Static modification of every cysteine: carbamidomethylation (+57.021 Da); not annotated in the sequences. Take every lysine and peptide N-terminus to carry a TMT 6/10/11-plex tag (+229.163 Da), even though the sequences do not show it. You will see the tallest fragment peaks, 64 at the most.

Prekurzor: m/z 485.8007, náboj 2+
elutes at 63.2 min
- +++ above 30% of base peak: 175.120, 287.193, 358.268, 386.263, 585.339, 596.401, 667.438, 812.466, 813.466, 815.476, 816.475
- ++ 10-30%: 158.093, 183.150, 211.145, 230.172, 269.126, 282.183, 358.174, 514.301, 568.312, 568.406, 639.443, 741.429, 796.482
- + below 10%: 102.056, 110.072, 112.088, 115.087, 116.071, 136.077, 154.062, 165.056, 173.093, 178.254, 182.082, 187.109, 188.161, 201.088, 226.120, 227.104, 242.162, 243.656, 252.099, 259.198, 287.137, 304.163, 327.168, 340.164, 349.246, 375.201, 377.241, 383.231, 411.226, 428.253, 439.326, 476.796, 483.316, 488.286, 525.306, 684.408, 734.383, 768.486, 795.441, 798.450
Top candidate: GVPLAER (99%)
Modified residues: only the fixed ones
Monoisotopic mass: 969.5810 Da
Error: +6.0 ppm
Bond coverage: 6 of 6
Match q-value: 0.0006
From protein: Bifunctional protein PyrR (pyrR, B8FT14)
Species: Desulfitobacterium hafniense
Residues whose order the peaks leave open: none
Annotated peaks: 386.263 [b2], 175.120 [y1], 596.401 [b4], 358.268 [a2], 585.339 [y5], 667.438 [b5], 287.193 [b1], 230.172 [cleaved tag], 568.312 [y5-NH3], 568.406 [a4], 158.093 [y1-NH3], 282.183 [PLA internal], 183.150 [PL-CO internal], 211.145 [PL internal], 358.174 [y3-NH3], 796.482 [b6], 639.443 [a5], 483.316 [b3], 411.226 [PLAE internal], 201.088 [AE internal], 287.137 [y2-NH3], 768.486 [a6], 684.408 [y6], 102.056 [immonium E], 375.201 [y3], 112.088 [immonium R-NH3], 259.198 [a1], 173.093 [AE-CO internal], 304.163 [y2], 488.286 [y4], 476.796 [precursor-H2O²⁺]

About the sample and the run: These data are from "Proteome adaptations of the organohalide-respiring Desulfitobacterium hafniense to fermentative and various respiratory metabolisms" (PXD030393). In terms of species, the sample is from Desulfitobacterium hafniense DCB-2. Desulfitobacterium hafniense strain DCB-2 was grown in six conditions (pyruvate fermentation and five respiratory combinations of electron donors: pyruvate, lactate, H2; and acceptors: fumarate, the organohalide 3-chloro-4-hydroxyphenylacetate) to identify proteins linked to each energy metabolism. Triplicate cultures (18 samples) were split over two TMT10plex sets with a pooled bridge channel, each set fractionated into 12 OFF-Gel fractions. Sample details: strain: DCB-2; material: cells; extract: OFF-Gel peptide fraction; fraction: 06. Peptides were produced with trypsin as the protease. Mass spectrometer: Orbitrap Fusion Lumos. Fragmentation method: HCD.